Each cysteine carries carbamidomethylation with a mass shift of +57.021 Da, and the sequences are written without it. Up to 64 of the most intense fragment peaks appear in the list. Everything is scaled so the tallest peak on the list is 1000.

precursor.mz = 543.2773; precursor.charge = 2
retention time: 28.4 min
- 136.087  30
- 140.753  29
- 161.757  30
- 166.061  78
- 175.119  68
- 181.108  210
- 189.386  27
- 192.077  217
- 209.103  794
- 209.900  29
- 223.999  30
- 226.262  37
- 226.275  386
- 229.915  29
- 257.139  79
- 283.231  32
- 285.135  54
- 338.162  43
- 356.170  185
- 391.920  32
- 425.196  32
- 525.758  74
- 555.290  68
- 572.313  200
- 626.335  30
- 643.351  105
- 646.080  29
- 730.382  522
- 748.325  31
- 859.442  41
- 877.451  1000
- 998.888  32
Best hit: AHFSAPSNVR
Chance of being right: 99%
Modifications: none | Formula: C47H72N16O14 | Monoisotopic mass: 1084.5414 Da | Error: -1.2 ppm | Intensity explained: 74% | Bonds covered: 5 of 9 | Organism: Chlamydomonas reinhardtii | Observed mass: 1084.540 Da
Fragment ions:
* 175.119 = y1
* 572.313 = y5
* 643.351 = y6
* 730.382 = y7
* 877.451 = y8
* 209.103 = b2
* 356.170 = b3
* 555.290 = y5-NH3
* 859.442 = y8-H2O
* 338.162 = b3-H2O
* 425.196 = b4-H2O
* 181.108 = a2
* 257.139 = internal-HF-CO
* 285.135 = internal-HF

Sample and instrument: Species listed for the study: Synechocystis sp. PCC 6803 and Chlamydomonas reinhardtii. enzyme=trypsin. Fragmentation by HCD.